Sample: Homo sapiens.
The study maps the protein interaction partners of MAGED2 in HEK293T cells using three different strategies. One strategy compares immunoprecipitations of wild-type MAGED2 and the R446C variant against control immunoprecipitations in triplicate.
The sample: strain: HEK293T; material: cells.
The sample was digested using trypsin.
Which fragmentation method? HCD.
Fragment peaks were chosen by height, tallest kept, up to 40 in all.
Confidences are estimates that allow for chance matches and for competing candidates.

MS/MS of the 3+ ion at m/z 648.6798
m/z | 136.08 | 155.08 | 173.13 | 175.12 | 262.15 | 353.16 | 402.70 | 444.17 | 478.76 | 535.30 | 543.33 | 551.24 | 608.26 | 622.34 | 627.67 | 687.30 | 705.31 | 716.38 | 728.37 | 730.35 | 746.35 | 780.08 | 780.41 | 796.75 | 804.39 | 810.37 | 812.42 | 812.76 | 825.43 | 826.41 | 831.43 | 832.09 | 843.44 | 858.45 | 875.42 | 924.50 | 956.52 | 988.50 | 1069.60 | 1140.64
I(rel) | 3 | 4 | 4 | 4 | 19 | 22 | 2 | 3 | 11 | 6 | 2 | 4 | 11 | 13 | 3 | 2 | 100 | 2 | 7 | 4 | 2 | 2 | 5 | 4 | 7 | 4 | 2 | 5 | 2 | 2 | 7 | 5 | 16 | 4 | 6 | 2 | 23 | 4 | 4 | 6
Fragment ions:
- y1 +R, 175.12
- y2 +S, 262.15
- y5 +SSD, 551.24
- y6 +G, 608.26
- y7 +P, 705.31
- y7(2+), 353.16
- y8 +V, 804.39
- y8(2+), 402.70
- y9 +A, 875.42
- y10 +L, 988.50
- b8, 730.35
- b9 +I, 843.44
- b10 +L, 956.52
- b11 +L, 1069.60
- b12 +A, 1140.64
- y7-H2O, 687.30
- y14-NH3(2+), 716.38
- b9-H2O, 825.43
- b9-NH3, 826.41
- GP internal, 155.08
- PGSSD internal, 444.17
- imm. Y, 136.08
Putative peptide: VAGPNGYAILLAVPGSSDSR (confidence 99%)
Mods: none
Formula: C85H138N24O28
Matched intensity: 74%
Bonds covered: 10 of 19
Protein match: RNA-binding protein 15 (RBM15, Q96T37)
Protein positions: 851-870
Measured neutral mass: 1943.018 Da
Residues whose order the peaks leave open: V1-A8, S16-D18